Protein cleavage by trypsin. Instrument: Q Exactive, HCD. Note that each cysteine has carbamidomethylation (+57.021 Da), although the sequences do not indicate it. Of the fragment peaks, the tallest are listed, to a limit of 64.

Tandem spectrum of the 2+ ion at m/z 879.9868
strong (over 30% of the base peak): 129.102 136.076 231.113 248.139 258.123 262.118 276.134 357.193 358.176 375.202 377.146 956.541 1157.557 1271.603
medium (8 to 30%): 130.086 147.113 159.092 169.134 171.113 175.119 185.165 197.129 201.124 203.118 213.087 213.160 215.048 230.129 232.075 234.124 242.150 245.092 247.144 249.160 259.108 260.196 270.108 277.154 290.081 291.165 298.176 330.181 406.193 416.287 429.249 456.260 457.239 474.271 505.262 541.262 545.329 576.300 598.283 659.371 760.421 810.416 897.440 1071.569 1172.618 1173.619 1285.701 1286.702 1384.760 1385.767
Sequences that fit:
1. QFVVITDPVTNEGVLK 99%
PTMs: none; Explained intensity: 62%; Bonds covered: 12 of 15; Residues whose order the peaks leave open: Q1-F2, P8-V9, G13-V14
Fragment matches: 375.202 = b3, 276.134 = b2, 956.541 = y9, 358.176 = b3-NH3, 248.139 = a2, 129.102 = y1-H2O, 258.123 = b2-H2O, 357.193 = b3-H2O, 1173.619 = y11 iso1, 1172.618 = y11, 1286.702 = y12 iso1, 147.113 = y1, 474.271 = b4, 456.260 = b4-H2O, 457.239 = b4-NH3, 201.124 = int VT, 1285.701 = y12, 247.144 = int FV, 760.421 = y7, 259.108 = b2-NH3, 130.086 = y1-NH3, 260.196 = y2, 169.134 = int PV-CO, 197.129 = int PV, 416.287 = y4, 185.165 = int VI-CO, 1071.569 = y10, 659.371 = y6, 1385.767 = y13 iso1, 213.160 = int VI, 545.329 = y5, 598.283 = int PVTNEG, 298.176 = int PVT, 1384.760 = y13, 213.087 = int DP, 541.262 = int PVTNE